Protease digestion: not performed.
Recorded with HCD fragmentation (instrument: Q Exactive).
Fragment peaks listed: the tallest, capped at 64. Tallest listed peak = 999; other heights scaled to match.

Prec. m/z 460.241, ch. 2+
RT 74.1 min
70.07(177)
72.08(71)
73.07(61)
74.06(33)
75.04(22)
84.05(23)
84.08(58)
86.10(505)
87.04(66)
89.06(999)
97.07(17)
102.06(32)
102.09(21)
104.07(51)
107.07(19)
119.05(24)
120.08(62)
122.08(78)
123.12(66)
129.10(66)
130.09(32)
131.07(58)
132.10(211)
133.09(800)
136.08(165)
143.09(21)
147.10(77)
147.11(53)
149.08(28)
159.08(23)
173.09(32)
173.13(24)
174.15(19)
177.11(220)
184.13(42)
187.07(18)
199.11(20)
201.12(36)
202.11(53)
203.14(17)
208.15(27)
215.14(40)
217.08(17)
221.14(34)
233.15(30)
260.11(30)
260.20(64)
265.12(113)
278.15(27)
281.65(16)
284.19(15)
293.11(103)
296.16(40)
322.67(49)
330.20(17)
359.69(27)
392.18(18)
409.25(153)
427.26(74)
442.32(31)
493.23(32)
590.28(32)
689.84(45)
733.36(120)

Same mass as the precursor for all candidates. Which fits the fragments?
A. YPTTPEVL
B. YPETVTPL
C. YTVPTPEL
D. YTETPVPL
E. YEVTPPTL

It is E, YEVTPPTL.

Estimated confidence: very high
Marked peaks:
70.07  imm P
72.08  imm V
74.06  imm T
84.05  imm E-H2O
86.10  imm L/I
102.06  imm E
132.10  y1
136.08  imm Y
215.14  y2-H2O
233.15  y2
265.12  a2
278.15  internal TPP-H2O
293.11  b2
296.16  internal TPP
330.20  y3
392.18  b3
409.25  y4-H2O
427.26  y4
493.23  b4
590.28  b5